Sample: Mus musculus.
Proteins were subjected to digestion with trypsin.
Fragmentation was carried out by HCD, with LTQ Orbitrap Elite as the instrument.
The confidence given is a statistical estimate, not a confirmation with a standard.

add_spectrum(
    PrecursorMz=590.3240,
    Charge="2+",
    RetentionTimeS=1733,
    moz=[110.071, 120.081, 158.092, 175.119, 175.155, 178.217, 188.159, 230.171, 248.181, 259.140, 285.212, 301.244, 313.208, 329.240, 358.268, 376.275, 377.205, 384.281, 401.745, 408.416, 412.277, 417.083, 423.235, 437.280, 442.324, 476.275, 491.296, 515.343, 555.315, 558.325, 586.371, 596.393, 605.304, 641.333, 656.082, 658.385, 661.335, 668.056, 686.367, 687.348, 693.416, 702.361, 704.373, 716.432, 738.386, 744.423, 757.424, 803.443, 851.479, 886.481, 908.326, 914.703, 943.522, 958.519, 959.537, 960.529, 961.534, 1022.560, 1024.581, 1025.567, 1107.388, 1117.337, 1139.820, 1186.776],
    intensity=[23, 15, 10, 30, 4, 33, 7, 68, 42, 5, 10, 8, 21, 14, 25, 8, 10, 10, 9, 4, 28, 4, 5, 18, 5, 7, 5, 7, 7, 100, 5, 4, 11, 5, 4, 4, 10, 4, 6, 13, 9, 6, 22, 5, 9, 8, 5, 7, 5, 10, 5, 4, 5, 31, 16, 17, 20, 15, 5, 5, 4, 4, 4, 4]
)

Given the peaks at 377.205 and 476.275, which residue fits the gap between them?
Measured gap 99.070 versus residue mass 99.068: a match to valine (V).

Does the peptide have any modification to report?
Yes. Present: a TMT 6/10/11-plex tag on the N-terminus and oxidation on M1.

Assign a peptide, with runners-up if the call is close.
1. (+229.16)-M(+15.99)VPPSFTR (0.99)

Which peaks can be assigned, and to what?
120.081 = immonium F, 158.092 = y1-NH3, 175.119 = y1, 230.171 = intact tag, 259.140 = y2-NH3, 377.205 = b1, 412.277 = b2-CH4SO, 423.235 = y3, 476.275 = b2, 555.315 = b3-H2O, 558.325 = p-CH4SO(2+), 686.367 = y6-H2O, 687.348 = y6-NH3, 693.416 = b5-CH4SO, 704.373 = y6, 803.443 = y7
Likely co-fragmented peptide: (+229.16)-VLPGPSQPR [z=2] - 442.324 = b2, 596.393 = b4, 641.333 = y6, 738.386 = y7, 851.479 = y8